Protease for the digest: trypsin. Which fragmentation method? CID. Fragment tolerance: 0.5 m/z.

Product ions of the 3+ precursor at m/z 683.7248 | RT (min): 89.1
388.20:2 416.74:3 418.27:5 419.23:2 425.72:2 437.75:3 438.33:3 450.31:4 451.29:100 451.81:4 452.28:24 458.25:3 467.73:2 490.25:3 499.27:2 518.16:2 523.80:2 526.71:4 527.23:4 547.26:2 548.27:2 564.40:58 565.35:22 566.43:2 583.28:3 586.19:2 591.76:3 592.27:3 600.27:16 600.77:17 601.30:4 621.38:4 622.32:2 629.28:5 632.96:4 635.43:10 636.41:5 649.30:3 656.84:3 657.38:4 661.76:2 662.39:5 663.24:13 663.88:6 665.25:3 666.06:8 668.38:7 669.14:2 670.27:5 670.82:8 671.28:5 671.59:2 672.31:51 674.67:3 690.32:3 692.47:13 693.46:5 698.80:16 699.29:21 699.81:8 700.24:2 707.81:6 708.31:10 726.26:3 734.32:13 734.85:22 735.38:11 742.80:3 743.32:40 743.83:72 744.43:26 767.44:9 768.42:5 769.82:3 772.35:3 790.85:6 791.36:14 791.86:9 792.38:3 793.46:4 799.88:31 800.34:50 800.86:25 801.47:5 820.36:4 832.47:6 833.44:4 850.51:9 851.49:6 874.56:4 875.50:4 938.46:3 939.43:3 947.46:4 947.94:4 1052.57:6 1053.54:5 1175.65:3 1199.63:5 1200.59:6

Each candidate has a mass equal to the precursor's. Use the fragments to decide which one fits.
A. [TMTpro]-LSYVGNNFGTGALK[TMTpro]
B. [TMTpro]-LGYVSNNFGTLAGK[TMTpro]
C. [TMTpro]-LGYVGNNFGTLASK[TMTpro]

A, sequence [TMTpro]-LSYVGNNFGTGALK[TMTpro].

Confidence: firm
Fragment assignments:
| m/z | ion |
|---|---|
| 418.27 | b1 |
| 451.29 | y1 |
| 499.27 | y7++ |
| 564.40 | y2 |
| 565.35 | y2 13C |
| 600.77 | b8++ |
| 635.43 | y3 |
| 636.41 | y3 13C |
| 668.38 | b3 |
| 692.47 | y4 |
| 693.46 | y4 13C |
| 698.80 | b11-H2O++ |
| 708.31 | b11++ |
| 734.32 | b12-H2O++ |
| 743.83 | b12++ |
| 767.44 | b4 |
| 768.42 | b4 13C |
| 791.36 | b13-H2O++ or b13-NH3++ |
| 793.46 | y5 |
| 800.34 | b13++ |
| 832.47 | y6-H2O |
| 833.44 | y6-H2O 13C |
| 850.51 | y6 |
| 851.49 | y6 13C |
| 938.46 | b6 |
| 1052.57 | b7 |
| 1053.54 | b7 13C |
| 1199.63 | b8 |